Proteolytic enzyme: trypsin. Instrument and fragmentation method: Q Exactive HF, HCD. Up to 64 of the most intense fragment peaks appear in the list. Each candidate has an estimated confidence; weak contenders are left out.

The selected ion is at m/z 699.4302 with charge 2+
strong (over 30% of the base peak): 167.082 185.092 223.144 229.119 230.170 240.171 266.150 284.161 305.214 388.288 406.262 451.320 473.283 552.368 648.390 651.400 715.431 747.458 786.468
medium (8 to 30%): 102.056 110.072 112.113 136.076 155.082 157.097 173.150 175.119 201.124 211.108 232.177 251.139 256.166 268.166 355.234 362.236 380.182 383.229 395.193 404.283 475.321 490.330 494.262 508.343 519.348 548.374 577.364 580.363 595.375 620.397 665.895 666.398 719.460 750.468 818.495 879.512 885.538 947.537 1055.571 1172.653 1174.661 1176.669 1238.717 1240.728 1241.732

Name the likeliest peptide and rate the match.
- (+304.21)-TLEVAEK(+304.21): very strong, 99%

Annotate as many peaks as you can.
- 451.320: y1+
- 305.214: cleaved tag
- 648.390: b3+
- 406.262: b1+
- 651.400: y3+
- 747.458: b4+
- 580.363: y2+
- 818.495: b5+
- 519.348: b2+
- 750.468: y4+
- 947.537: b6+
- 102.056: immonium E
- 620.397: a3+
- 719.460: a4+
- 879.512: y5+

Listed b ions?
b1, b2, b3, b4, b5 and b6.

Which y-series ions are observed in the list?
y1, y2, y3, y4 and y5.